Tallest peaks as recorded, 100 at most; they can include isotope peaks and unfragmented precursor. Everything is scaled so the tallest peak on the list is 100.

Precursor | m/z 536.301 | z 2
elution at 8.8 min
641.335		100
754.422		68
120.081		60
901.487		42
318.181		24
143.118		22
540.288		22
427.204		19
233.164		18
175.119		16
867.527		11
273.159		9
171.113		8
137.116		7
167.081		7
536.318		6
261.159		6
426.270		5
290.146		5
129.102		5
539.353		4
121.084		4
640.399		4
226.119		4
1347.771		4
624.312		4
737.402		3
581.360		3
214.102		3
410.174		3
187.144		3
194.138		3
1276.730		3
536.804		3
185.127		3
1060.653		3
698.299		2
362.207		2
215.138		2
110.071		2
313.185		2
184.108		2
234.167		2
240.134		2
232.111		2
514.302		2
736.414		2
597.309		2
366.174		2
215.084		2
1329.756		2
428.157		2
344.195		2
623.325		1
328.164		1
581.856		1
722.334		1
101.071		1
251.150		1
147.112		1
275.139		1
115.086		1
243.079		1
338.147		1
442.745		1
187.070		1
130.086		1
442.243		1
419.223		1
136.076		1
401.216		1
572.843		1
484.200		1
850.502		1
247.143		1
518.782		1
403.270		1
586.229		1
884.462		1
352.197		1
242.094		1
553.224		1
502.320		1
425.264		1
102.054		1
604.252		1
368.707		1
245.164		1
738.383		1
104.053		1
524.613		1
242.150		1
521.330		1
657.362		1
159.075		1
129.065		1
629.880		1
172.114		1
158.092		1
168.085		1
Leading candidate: GLFITIHDR (99%)
Mods: none
Matched intensity: 75%
Order not shown by the fragments: G1-L2
Labelled peaks:
  641.335 y5
  754.422 y6
  120.081 Imm-F
  901.487 y7
  318.181 b3
  143.118 a2
  540.288 y4
  427.204 y3
  233.164 int. LF-CO
  175.119 y1
  171.113 b2
  261.159 int. LF
  290.146 y2
  121.084 Imm-F isotope
  624.312 y5-NH3
  410.174 y3-NH3
  187.144 int. IT-CO
  362.207 int. FIT
  215.138 int. IT
  110.071 Imm-H
  234.167 int. LF-CO isotope
  514.302 b5-H2O
  736.414 y6-H2O
  366.174 int. IHD
  344.195 int. FIT-H2O
  623.325 y5-H2O
  251.150 int. IH
  442.745 y7-H2O++ isotope
  442.243 y7-H2O++
  884.462 y7-NH3
  352.197 int. TIH
  368.707 y6-H2O++
  172.114 b2 isotope
  158.092 y1-NH3

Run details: The sample: material: cells. Protein digestion was performed with trypsin. MS instrument: Orbitrap Fusion Lumos.